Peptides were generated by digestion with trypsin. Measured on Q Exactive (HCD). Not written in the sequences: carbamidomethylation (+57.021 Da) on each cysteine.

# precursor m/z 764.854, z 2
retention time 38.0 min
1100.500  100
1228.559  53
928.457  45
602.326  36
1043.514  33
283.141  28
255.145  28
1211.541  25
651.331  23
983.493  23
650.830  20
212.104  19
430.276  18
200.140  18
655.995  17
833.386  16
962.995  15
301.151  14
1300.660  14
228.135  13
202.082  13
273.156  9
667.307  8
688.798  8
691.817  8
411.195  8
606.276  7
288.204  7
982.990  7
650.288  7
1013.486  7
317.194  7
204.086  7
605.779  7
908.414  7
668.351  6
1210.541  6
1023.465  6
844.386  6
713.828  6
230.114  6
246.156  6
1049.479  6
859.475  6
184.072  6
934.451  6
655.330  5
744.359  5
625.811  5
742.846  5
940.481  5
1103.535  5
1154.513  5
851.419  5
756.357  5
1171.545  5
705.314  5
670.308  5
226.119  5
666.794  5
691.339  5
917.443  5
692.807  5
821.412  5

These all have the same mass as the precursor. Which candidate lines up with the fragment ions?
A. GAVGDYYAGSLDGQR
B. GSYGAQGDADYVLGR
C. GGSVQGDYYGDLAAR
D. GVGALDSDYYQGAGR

Best fit: C
Count of matched b and y ions: 1 for A, 0 for B, 9 for C and 1 for D.

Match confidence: 99%
Identified fragments:
1100.500,y10+
1228.559,y11+
928.457,y8+
602.326,y6+
283.141,b4-H2O+
1211.541,y11-NH3+
430.276,y4+
200.140,internal VQ-CO
301.151,b4+
228.135,internal VQ
202.082,b3+
273.156,a4+
411.195,b5-H2O+
606.276,y11-NH3++
317.194,y3+
605.779,y11-H2O++
1210.541,y11-H2O+
246.156,y2+
184.072,b3-H2O+